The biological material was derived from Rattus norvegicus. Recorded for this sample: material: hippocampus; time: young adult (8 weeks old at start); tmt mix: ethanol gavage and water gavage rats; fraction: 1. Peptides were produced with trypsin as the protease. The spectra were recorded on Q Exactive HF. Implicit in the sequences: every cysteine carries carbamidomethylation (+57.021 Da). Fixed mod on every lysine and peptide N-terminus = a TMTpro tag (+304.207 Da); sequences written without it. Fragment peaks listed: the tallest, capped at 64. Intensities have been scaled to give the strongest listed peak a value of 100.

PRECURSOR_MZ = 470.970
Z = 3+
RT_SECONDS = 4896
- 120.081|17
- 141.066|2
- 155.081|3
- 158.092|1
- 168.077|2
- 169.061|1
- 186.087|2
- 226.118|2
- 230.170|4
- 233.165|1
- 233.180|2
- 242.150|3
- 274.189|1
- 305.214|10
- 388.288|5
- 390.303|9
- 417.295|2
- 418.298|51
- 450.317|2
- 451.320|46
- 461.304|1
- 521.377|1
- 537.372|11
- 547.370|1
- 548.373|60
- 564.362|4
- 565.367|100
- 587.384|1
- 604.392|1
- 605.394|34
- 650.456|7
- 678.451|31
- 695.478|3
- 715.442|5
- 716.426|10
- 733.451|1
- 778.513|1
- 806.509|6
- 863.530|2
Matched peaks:
451.320 → y1
548.373 → y2
605.394 → y3
733.451 → y4
418.298 → b1
565.367 → b2
678.451 → b3
806.509 → b4
863.530 → b5
587.384 → y3-18
715.442 → y4-18
716.426 → y4-17
390.303 → a1
537.372 → a2
650.456 → a3
778.513 → a4
155.081 → int GP
158.092 → int QG-28
186.087 → int QG
242.150 → int LQ
120.081 → imm F
305.214 → cleaved tag
Assignment: LFLQGPK (firm, 99%)
Modifications: only the fixed ones
Bonds covered: 6 of 6
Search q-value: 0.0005
From protein: Pyruvate carboxylase, mitochondrial (Pc, P52873)
Location: 1037-1043
Taxon: Rattus norvegicus
Residues the ladder does not order: none